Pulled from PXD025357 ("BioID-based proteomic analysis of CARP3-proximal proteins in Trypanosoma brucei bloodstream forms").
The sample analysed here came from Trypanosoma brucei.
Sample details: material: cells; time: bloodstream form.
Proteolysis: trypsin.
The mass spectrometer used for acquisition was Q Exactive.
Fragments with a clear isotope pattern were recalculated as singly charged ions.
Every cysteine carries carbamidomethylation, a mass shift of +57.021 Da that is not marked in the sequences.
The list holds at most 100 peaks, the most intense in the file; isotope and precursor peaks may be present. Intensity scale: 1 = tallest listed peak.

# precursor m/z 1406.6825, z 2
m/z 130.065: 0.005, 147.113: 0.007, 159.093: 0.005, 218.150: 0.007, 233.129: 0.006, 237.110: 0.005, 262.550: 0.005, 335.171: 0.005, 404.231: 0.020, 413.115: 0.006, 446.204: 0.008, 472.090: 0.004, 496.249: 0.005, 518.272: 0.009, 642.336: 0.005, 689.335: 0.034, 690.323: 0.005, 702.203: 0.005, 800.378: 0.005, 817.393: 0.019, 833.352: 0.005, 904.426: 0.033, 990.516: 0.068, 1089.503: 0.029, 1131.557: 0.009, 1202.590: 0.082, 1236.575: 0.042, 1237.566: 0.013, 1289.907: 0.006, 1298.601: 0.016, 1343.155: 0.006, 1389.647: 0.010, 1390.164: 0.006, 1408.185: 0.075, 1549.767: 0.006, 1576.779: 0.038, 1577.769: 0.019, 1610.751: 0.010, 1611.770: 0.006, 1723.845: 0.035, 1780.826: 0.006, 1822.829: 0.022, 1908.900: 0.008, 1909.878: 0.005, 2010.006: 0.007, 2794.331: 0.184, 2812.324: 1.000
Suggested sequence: AGPYGQIFRPDNFIFGQSGAGNNWAK
Confidence in the match: good
Mods: none
Elemental formula: C129H182N36O36
Monoisotopic mass: 2811.3517 Da
Precursor error: -0.5 ppm
From protein: Tubulin beta chain (TB927.1.2330, Q4GYY6)
Protein's organism: Trypanosoma brucei
Neutral mass: 2811.350 Da
Residues the ladder does not order: A1-G5, Q6-R9, P10-D11, N12-I14, G16-Q17, G19-A20, G21-N22
Peak annotations:
| m/z | ion |
|---|---|
| 147.11 | y1 |
| 159.09 | imm. W |
| 218.15 | y2 |
| 404.23 | y3 |
| 446.20 | b5 |
| 518.27 | y4 |
| 689.34 | y6 |
| 800.38 | y8-NH3 |
| 817.39 | y8 |
| 904.43 | y9 |
| 990.52 | b9 |
| 1089.50 | y11 |
| 1202.59 | b11 |
| 1236.58 | y12 |
| 1298.60 | b12-H2O |
| 1576.78 | b14 |
| 1610.75 | y15 |
| 1723.85 | b15 |
| 1822.83 | y17 |
| 1908.90 | b17 |